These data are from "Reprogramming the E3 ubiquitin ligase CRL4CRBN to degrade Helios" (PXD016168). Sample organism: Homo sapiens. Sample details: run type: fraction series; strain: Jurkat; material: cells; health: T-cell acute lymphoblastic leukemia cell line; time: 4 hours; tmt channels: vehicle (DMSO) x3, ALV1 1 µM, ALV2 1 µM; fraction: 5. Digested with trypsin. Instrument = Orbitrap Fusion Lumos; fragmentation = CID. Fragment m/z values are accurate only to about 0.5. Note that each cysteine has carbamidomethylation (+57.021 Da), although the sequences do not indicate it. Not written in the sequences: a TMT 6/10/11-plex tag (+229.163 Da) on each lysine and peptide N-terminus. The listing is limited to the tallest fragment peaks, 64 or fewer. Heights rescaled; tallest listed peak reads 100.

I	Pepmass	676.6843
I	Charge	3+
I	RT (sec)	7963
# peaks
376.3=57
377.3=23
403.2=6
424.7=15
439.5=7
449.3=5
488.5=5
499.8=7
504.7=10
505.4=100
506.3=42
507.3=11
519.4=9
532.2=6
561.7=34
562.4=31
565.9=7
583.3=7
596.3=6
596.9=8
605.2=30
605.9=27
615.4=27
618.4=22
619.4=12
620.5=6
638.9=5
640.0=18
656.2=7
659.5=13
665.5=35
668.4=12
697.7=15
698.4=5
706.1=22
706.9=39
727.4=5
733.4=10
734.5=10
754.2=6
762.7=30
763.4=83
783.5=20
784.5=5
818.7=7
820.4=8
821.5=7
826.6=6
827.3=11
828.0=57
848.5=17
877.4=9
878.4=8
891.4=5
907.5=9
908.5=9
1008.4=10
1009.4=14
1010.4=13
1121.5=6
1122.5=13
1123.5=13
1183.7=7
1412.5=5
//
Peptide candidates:
1. EEQFNMLSSDLEK (very high, 99%)
Mods: only the fixed ones
Elemental formula: C82[13C]8H144N18[15N]2O30S
Precursor error: +1.2 ppm
Share of listed intensity explained: 48%
Cleavages seen: 10 of 12
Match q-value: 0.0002
Source protein: CAP-Gly domain-containing linker protein 1 (CLIP1, P30622)
Organism: Homo sapiens
Measured neutral mass: 2027.031 Da
Ion assignments: 376.3 y1 +K, 505.4 y2 +E, 618.4 y3 +L, 733.4 y4 +D, 820.4 y5 +S, 907.5 y6 +S, 706.9 y10^2+, 763.4 b4, 877.4 b5 +N, 1008.4 b6 +M, 504.7 b6^2+, 1121.5 b7 +L, 561.7 b7^2+, 605.2 b8^2+ +S, 706.1 b10^2+ +SD, 762.7 b11^2+ +L, 826.6 y12-H2O^2+, 506.3 y2 M+1